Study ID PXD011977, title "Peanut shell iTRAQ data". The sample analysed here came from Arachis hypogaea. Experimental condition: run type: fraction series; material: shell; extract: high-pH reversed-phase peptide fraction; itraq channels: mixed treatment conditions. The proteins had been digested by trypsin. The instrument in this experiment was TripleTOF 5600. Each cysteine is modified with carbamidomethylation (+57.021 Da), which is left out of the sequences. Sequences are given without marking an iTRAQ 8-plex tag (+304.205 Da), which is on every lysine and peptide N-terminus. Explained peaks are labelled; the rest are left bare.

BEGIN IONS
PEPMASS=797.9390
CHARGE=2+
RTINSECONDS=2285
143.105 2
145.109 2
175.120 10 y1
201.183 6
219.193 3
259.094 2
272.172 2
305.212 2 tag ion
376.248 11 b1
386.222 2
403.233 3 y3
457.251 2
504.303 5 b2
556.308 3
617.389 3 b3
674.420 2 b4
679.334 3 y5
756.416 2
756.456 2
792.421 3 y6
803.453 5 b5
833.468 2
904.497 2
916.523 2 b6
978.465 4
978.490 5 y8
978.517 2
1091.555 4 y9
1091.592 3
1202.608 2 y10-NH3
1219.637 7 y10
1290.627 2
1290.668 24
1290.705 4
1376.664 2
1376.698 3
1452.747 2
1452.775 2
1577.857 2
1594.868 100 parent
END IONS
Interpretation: AQLGEIFELDR, probability 99%
Theoretical neutral mass: 1593.8669 Da
Intensity explained: 67%
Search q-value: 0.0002
Order not fixed by the main ion series: F7-E8, L9-D10